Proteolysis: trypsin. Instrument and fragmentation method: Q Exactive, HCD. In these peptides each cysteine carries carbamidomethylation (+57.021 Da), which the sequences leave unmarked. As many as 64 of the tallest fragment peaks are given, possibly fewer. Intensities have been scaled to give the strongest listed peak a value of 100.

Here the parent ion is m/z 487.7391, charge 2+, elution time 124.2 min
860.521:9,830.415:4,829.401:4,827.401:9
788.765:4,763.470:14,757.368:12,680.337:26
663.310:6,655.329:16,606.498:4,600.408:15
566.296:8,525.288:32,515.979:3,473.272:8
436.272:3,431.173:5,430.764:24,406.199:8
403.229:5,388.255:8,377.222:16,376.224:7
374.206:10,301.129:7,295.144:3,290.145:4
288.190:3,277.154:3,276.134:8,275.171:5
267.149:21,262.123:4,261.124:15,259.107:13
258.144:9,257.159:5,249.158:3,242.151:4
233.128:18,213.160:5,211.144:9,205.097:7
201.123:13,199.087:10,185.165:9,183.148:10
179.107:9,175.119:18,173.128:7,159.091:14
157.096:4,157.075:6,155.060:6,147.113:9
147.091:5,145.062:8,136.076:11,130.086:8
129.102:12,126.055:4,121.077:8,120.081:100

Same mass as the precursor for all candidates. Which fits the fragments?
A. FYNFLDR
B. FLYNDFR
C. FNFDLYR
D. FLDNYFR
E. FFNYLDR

(E)

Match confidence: 99%
Matched peaks:
175.119: y1
290.145: y2
403.229: y3
566.296: y4
680.337: y5
827.401: y6
295.144: b2
663.310: y5-NH3
267.149: a2
120.081: immonium F
136.076: immonium Y
Likely co-fragmented peptide: LPYIVIQK (2+), giving y1 147.113, b2 211.144, y2 275.171, b3 374.206, y3 388.255, y5 600.408, y6 763.470, y7 860.521